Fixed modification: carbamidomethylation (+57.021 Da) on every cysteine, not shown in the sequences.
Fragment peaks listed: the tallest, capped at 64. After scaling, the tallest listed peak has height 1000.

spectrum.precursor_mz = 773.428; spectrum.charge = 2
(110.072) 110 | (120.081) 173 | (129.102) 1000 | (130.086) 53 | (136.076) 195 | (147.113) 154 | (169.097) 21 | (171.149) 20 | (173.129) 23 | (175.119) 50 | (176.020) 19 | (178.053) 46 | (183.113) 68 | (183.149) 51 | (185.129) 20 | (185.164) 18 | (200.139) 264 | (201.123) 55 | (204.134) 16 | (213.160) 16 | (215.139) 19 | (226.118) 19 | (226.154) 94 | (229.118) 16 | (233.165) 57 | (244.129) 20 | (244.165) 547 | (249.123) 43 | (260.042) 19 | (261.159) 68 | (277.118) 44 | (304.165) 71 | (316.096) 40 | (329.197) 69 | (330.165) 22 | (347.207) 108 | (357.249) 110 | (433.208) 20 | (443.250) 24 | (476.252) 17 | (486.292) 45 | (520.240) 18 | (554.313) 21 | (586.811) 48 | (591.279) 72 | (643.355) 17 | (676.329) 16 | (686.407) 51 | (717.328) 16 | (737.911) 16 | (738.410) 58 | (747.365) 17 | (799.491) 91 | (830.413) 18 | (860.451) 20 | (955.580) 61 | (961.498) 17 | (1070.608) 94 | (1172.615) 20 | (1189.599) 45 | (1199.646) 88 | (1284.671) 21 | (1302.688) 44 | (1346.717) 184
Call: AKFEN(+0.98)GVLTVELPK
How sure: 99%
Lower-ranked matches: none close
PTMs: deamidation on N5 | Molecular formula: C71H116N16O22 | Calculated monoisotopic mass: 1544.8450 Da | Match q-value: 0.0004
Annotated peaks: 129.10 y1-H2O, 244.17 y2, 200.14 b2, 1346.72 y12, 120.08 immonium F, 147.11 y1, 357.25 y3, 347.21 b3, 226.15 y2-H2O, 1070.61 y10, 799.49 y7, 1199.65 y11, 591.28 b5, 329.20 b3-H2O, 183.11 b2-NH3, 955.58 y9, 201.12 internal TV, 130.09 y1-NH3, 686.41 y6, 1189.60 b11, 486.29 y4, 1302.69 b12, 277.12 internal FE, 249.12 internal FE-CO, 443.25 internal LTVE, 173.13 internal TV-CO, 330.17 internal TVE, 1284.67 b12-H2O, 860.45 b8, 215.14 internal LT, 520.24 internal KFEN(+0.98), 185.16 internal VL-CO, 476.25 b4, 747.37 b7, 961.50 b9, 737.91 y13^2, 213.16 internal VL, 229.12 internal VE

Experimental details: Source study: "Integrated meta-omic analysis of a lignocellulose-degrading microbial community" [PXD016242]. Sample conditions: organism: SEM1b microbial consortium (Ruminiclostridium thermocellum, Coprothermobacter proteolyticus, Methanothermobacter thermautotrophicus and others); material: cells from culture; medium: spruce cellulose medium; time: 13 h. The protein sample was treated with trypsin for digestion. Acquisition: HCD on Q Exactive.